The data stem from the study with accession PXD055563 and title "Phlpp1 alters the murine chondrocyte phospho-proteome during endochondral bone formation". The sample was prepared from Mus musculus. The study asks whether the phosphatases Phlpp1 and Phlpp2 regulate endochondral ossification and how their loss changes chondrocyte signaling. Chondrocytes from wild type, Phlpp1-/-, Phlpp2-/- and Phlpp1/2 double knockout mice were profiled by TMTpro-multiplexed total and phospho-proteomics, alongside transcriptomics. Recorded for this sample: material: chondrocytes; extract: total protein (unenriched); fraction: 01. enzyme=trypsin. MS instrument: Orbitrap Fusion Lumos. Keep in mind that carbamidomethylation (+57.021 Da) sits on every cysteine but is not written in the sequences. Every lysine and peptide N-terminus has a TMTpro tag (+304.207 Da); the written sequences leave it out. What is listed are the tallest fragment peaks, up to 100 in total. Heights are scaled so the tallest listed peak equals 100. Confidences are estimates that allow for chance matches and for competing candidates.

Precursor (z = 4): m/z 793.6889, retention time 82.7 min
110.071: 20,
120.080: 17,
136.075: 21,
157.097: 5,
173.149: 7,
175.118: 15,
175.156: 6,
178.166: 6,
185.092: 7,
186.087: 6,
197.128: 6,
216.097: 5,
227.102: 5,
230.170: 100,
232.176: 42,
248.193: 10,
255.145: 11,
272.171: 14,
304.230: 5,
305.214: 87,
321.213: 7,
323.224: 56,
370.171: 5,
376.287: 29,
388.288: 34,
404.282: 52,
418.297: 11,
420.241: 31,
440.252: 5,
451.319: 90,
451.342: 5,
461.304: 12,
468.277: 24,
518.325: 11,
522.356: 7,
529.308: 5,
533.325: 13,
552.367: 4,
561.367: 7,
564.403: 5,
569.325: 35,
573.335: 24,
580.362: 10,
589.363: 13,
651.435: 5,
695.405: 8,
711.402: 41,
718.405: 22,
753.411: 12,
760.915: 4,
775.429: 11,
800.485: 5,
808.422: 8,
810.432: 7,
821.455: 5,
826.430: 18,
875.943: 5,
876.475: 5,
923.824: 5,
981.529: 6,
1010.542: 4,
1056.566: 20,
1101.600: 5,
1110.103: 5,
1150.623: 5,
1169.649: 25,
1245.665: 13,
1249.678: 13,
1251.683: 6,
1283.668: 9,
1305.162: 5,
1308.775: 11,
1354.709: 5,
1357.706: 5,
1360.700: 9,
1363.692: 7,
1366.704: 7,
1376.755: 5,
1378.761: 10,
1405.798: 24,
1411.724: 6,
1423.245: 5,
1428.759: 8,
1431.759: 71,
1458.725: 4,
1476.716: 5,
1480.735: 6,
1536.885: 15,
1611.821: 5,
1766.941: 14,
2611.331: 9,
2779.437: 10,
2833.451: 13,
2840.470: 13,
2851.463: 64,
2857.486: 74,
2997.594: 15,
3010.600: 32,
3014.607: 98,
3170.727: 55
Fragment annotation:
ion	m/z
y_1	451.319
y_2	580.362
y_3	711.402
y_4	826.430
y_6	1405.798
y_7 2+	760.915
y_9 2+	875.943
b_1	404.282
b_2	461.304
b_3	518.325
b_4	589.363
b_5	718.405
b_6	775.429
b_7	876.475
b_8	1308.775
b_10	1536.885
b_12	1766.941
y_4-H2O	808.422
y_14-NH3 2+	1283.668
a_1	376.287
a_4	561.367
int. GGA	186.087
int. DFK	695.405
int. DDFK	810.432
immonium F	120.080
tag ion	305.214
Call: VGGAEGTKLDDDFKDMEK (firm)
Elemental formula: C114[13C]28H231N25[15N]8O44S | Calculated mass: 3170.7276 Da | Intensity explained: 30% | Bonds covered: 16 of 17 | Protein: Endophilin-A2 (Sh3gl1, Q62419) | Residues: 21-38 | Organism: Mus musculus | Neutral mass: 3170.726 Da | Stretches of unproven order: F13-K14